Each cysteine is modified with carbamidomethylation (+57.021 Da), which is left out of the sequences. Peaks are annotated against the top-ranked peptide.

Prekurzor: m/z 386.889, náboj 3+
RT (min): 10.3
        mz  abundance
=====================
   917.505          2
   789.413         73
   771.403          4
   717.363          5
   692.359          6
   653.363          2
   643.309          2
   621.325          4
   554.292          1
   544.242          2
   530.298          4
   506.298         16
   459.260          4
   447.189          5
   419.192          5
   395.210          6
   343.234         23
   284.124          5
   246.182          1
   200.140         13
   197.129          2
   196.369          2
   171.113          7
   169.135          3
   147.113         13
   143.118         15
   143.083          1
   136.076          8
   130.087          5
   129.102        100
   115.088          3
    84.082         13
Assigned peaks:
* 147.113 = y1+
* 246.182 = y2+
* 343.234 = y3+
* 506.298 = y4+
* 621.325 = y5+
* 692.359 = y6+
* 789.413 = y7+
* 395.210 = y7++
* 917.505 = y8+
* 459.260 = y8++
* 530.298 = y10++
* 171.113 = b2+
* 653.363 = b7+
* 129.102 = y1-H2O+
* 130.087 = y1-NH3+
* 771.403 = y7-H2O+
* 143.118 = a2+
* 115.088 = int. AA-CO
* 143.083 = int. AA
* 169.135 = int. PV-CO
* 197.129 = int. PV
* 200.140 = int. AK
* 284.124 = int. PAD
* 447.189 = int. PADY
* 544.242 = int. PADYP
* 643.309 = int. PADYPV
* 84.082 = imm K-NH3
* 136.076 = imm Y
Leading candidate: VAAKPADYPVK
How sure: near certain
Mods: none | Monoisotopic mass: 1157.6445 Da | Share of listed intensity explained: 96% | Bond coverage: 10 of 10 | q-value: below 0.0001 | Observed mass: 1157.645 Da | Residues whose order the peaks leave open: none

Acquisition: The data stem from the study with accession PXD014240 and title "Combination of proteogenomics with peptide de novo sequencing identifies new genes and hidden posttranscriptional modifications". Sample origin: Sordaria macrospora. Peptides were produced with trypsin as the protease.